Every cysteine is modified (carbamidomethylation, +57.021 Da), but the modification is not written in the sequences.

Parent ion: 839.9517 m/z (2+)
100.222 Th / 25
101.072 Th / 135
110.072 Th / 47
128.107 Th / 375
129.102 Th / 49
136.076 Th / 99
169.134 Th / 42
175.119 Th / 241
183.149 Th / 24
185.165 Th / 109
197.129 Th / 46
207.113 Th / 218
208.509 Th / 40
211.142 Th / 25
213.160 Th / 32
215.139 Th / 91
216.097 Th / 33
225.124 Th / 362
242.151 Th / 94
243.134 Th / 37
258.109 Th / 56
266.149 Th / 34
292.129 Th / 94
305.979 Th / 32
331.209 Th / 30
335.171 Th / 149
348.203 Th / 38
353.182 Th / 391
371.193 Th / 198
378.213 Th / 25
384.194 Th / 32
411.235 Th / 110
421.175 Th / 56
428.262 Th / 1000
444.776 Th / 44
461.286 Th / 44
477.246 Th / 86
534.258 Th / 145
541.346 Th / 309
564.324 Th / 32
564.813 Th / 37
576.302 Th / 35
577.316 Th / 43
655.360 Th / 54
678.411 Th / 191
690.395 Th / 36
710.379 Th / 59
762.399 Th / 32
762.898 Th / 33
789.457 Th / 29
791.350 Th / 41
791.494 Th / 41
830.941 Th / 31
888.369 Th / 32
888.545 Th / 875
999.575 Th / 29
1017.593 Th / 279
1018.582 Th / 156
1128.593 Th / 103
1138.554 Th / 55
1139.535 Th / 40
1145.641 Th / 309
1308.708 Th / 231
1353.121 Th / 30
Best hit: [+42.0106]-LSQYQEPLHLPGVR
Match confidence: 90%
Also possible: none
Modifications: acetylation on the N-terminus | Formula: C76H119N21O22 | Share of listed intensity explained: 80% | Bond coverage: 12 of 13 | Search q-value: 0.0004 | From protein: Propionyl-CoA carboxylase alpha chain, mitochondrial (PCCA, P05165) | Position in protein: 417-430 | Taxon: Homo sapiens | Observed mass: 1677.889 Da
What each peak is:
100.222 Th / 25 "none"
101.072 Th / 135 "immonium Q"
110.072 Th / 47 "immonium H"
128.107 Th / 375 "a1"
129.102 Th / 49 "none"
136.076 Th / 99 "immonium Y"
169.134 Th / 42 "none"
175.119 Th / 241 "y1"
183.149 Th / 24 "none"
185.165 Th / 109 "none"
197.129 Th / 46 "none"
207.113 Th / 218 "none"
208.509 Th / 40 "none"
211.142 Th / 25 "none"
213.160 Th / 32 "none"
215.139 Th / 91 "a2"
216.097 Th / 33 "int SQ"
225.124 Th / 362 "b2-H2O"
242.151 Th / 94 "none"
243.134 Th / 37 "b2"
258.109 Th / 56 "int QE"
266.149 Th / 34 "none"
292.129 Th / 94 "int QY"
305.979 Th / 32 "none"
331.209 Th / 30 "y3"
335.171 Th / 149 "none"
348.203 Th / 38 "int PLH"
353.182 Th / 391 "b3-H2O"
371.193 Th / 198 "b3"
378.213 Th / 25 "none"
384.194 Th / 32 "none"
411.235 Th / 110 "y4-NH3"
421.175 Th / 56 "int YQE"
428.262 Th / 1000 "y4"
444.776 Th / 44 "y8++"
461.286 Th / 44 "int PLHL"
477.246 Th / 86 "int EPLH"
534.258 Th / 145 "b4"
541.346 Th / 309 "y5"
564.324 Th / 32 "y10-H2O++"
564.813 Th / 37 "y10-NH3++"
576.302 Th / 35 "none"
577.316 Th / 43 "none"
655.360 Th / 54 "none"
678.411 Th / 191 "y6"
690.395 Th / 36 "none"
710.379 Th / 59 "y12-NH3++"
762.399 Th / 32 "y13++"
762.898 Th / 33 "y13++ M+1"
789.457 Th / 29 "none"
791.350 Th / 41 "b6"
791.494 Th / 41 "y7"
830.941 Th / 31 "parent-H2O++"
888.369 Th / 32 "none"
888.545 Th / 875 "y8"
999.575 Th / 29 "y9-H2O"
1017.593 Th / 279 "y9"
1018.582 Th / 156 "none"
1128.593 Th / 103 "none"
1138.554 Th / 55 "b9"
1139.535 Th / 40 "none"
1145.641 Th / 309 "y10"
1308.708 Th / 231 "y11"
1353.121 Th / 30 "none"

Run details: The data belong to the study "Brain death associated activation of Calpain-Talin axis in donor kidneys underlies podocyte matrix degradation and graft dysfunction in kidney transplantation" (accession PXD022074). The sample material stems from Homo sapiens. Experimental condition: run type: fraction series; material: kidney cortex biopsy, pooled; fraction: gel slice 10. Digestion protease: trypsin. The instrument used was Q Exactive HF.